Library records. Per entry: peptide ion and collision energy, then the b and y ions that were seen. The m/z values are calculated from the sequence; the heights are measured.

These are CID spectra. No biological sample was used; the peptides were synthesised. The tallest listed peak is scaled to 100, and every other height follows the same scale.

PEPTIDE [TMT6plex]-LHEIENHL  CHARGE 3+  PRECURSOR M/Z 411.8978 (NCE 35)
[383.204, 100%] y3+
[551.796, 43%] b7++
[305.182, 42%] b3++
[480.313, 36%] b2+
[361.724, 33%] b4++
[240.660, 20%] b2++
[377.690, 20%] y6++
[625.330, 20%] y5+
[512.246, 18%] y4+
[343.254, 17%] b1+
[483.266, 15%] b6++
[609.356, 12%] b3+
[313.169, 11%] y5++
[426.245, 9%] b5++
[754.373, 8%] y6+
[132.102, 7%] y1+
[269.161, 7%] y2+
[256.627, 3%] y4++
[965.525, 3%] b6+
[722.440, 1%] b4+
[851.482, 1%] b5+

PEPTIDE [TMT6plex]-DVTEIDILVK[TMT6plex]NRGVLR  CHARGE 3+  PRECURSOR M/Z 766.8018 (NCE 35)
[698.969, 100%] y10++
[1071.695, 65%] y7+
[902.467, 54%] b6+
[714.437, 46%] y6+
[1062.643, 45%] b15++
[977.604, 23%] y15++
[928.070, 18%] y14++
[1006.101, 12%] b14++
[345.197, 11%] b1+
[813.025, 11%] y12++
[674.356, 10%] b4+
[444.266, 8%] b2+
[850.006, 6%] b11++
[956.567, 6%] b13++
[787.440, 5%] b5+
[877.546, 5%] y13++
[1015.551, 5%] b7+
[545.313, 4%] b3+
[585.885, 4%] y8++
[642.427, 4%] y9++
[792.984, 4%] b10++
[600.394, 3%] y5+
[536.351, 2%] y7++
[1128.635, 2%] b8+
[300.701, 1%] y5++
[1227.703, 1%] b9+

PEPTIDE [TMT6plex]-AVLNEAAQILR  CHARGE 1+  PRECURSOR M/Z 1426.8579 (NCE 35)
[1026.578, 100%] b8+
[1139.662, 75%] b9+
[1252.746, 65%] b10+
[898.520, 46%] b7+
[827.482, 37%] b6+
[756.445, 31%] b5+
[671.420, 30%] y6+
[627.403, 16%] b4+
[1027.589, 11%] y9+
[513.360, 7%] b3+
[800.462, 5%] y7+
[914.505, 4%] y8+
[1126.658, 4%] y10+
[400.276, 2%] b2+
[600.383, 2%] y5+
[529.346, 1%] y4+

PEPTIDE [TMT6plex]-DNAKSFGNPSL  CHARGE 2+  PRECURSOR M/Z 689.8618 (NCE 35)
[658.372, 100%] b4+
[624.315, 58%] b10++
[1063.537, 38%] b8+
[634.320, 28%] y6+
[345.197, 25%] b1+
[316.187, 22%] y3+
[580.799, 19%] b9++
[530.277, 18%] b3+
[487.251, 15%] y5+
[532.272, 12%] b8++
[459.240, 10%] b2+
[949.494, 8%] b7+
[430.230, 7%] y4+
[460.745, 7%] y9++
[892.473, 7%] b6+
[1034.526, 6%] y10+
[475.251, 4%] b7++
[721.352, 4%] y7+
[745.404, 4%] b5+
[849.446, 3%] y8+
[920.484, 3%] y9+

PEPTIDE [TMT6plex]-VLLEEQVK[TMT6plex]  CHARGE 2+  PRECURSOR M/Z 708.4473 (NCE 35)
[1087.656, 100%] y7+
[974.572, 80%] y6+
[861.488, 76%] y5+
[442.323, 74%] b2+
[684.449, 74%] b4+
[376.276, 73%] y1+
[732.445, 69%] y4+
[329.239, 68%] b1+
[555.407, 68%] b3+
[603.403, 52%] y3+
[941.551, 52%] b6+
[813.492, 51%] b5+
[1040.619, 50%] b7+
[475.344, 37%] y2+

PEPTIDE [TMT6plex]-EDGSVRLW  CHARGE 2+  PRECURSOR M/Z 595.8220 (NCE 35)
[717.362, 100%] b5+
[474.240, 92%] b2+
[437.235, 86%] b6++
[493.777, 28%] b7++
[832.431, 17%] y7+
[618.293, 16%] b4+
[573.351, 14%] y4+
[359.213, 12%] b1+
[531.261, 7%] b3+
[205.097, 5%] y1+
[318.181, 5%] y2+
[660.383, 3%] y5+
[330.695, 2%] y5++
[416.719, 2%] y7++
[986.547, 1%] b7+

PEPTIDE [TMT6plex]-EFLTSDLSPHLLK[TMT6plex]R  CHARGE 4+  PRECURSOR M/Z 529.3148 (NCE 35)
[697.919, 100%] y10++
[540.348, 99%] y7++
[654.404, 89%] y9++
[496.832, 59%] y6++
[596.890, 54%] y8++
[465.615, 51%] y10+++
[619.365, 51%] b3+
[499.298, 43%] y11+++
[506.281, 34%] b2+
[398.262, 23%] y8+++
[922.472, 21%] b6+
[645.461, 19%] y3+
[720.413, 19%] b4+
[331.557, 16%] y6+++
[748.443, 16%] y11++
[678.854, 14%] b10++
[175.119, 9%] y1+
[436.605, 9%] y9+++
[359.213, 8%] b1+
[448.306, 6%] y5++
[586.016, 6%] y13+++
[299.206, 5%] y5+++
[379.776, 4%] y4++
[647.380, 3%] b13+++
[1035.556, 3%] b7+
[536.993, 1%] y12+++
[791.938, 1%] b12++
[804.985, 1%] y12++
[807.445, 1%] b5+

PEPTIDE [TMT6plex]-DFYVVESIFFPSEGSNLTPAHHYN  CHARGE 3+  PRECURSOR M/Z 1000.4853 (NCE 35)
[1523.687, 100%] y14+
[754.397, 96%] b4+
[738.332, 84%] y6+
[1329.693, 74%] b9+
[1476.761, 73%] b10+
[762.347, 72%] y14++
[982.508, 66%] b6+
[853.466, 50%] b5+
[835.882, 41%] y15++
[1069.540, 41%] b7+
[839.379, 37%] y7+
[1182.624, 31%] b8+
[1210.560, 30%] y11+
[909.416, 24%] y16++
[655.329, 22%] b3+
[952.464, 19%] y8+
[345.197, 18%] b1+
[1670.756, 14%] y15+
[1426.635, 13%] y13+
[965.958, 12%] y17++
[570.242, 11%] y4+
[1066.506, 10%] y9+
[1153.538, 10%] y10+
[433.183, 8%] y3+
[492.266, 8%] b2+
[1284.136, 8%] b21++
[1339.603, 7%] y12+
[670.305, 6%] y12++
[1328.129, 6%] y23++
[1352.666, 6%] b22++
[1817.824, 6%] y16+
[713.821, 5%] y13++
[577.273, 4%] y10++
[605.784, 4%] y11++
[641.279, 3%] y5+
[1123.529, 3%] y20++
[1173.063, 3%] y21++
[296.124, 2%] y2+
[533.757, 2%] y9++
[1009.474, 2%] y18++
[1073.995, 2%] y19++
[1254.595, 2%] y22++
[1660.846, 2%] b12+
[1789.889, 2%] b13+
[1846.910, 2%] b14+
[420.193, 1%] y7++

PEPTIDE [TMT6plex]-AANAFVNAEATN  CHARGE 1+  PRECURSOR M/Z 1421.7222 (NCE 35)
[1117.584, 100%] b9+
[1188.621, 63%] b10+
[704.393, 62%] b5+
[803.461, 62%] b6+
[917.504, 53%] b7+
[988.541, 51%] b8+
[1289.669, 47%] b11+
[557.324, 26%] b4+
[486.287, 17%] b3+